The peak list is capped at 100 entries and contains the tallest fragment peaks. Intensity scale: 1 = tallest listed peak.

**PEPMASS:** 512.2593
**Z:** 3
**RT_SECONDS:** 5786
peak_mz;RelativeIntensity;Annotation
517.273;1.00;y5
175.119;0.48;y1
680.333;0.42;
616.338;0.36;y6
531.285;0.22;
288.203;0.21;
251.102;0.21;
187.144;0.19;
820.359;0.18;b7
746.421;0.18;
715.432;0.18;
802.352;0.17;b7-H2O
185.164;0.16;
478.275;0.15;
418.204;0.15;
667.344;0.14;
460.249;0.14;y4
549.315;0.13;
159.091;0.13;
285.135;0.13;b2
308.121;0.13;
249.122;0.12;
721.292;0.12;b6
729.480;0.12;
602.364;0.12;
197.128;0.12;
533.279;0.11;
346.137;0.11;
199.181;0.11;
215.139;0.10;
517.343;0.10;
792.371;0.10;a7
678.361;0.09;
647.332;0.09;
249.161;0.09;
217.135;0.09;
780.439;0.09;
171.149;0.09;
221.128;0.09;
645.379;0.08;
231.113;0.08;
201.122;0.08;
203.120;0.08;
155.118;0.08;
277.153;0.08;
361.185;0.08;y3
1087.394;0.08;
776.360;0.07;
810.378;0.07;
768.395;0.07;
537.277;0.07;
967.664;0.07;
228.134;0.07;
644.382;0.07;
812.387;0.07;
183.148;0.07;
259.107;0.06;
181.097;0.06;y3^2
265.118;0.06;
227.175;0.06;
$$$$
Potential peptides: {"FHEGYSVVVGVGER": "99%"}
Matched intensity: 33%; Bonds covered: 8 of 13; Source protein: ATP synthase subunit beta (atpD, O67828); Organism: Aquifex aeolicus; Measured neutral mass: 1533.756 Da

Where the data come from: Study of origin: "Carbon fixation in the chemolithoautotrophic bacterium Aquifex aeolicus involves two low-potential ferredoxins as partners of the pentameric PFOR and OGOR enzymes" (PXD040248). Species: Aquifex aeolicus. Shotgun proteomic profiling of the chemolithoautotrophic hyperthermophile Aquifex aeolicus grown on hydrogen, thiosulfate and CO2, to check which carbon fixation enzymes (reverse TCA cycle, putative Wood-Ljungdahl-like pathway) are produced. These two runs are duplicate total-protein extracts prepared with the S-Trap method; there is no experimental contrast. Conditions of this sample: strain: VF5; material: cells; medium: SME mineral medium with thiosulfate under H2/CO2; time: late exponential phase; extract: total protein extract (5% SDS), S-Trap digestion. Protein cleavage by trypsin. The mass spectrometer used was Q Exactive, with HCD as the fragmentation method.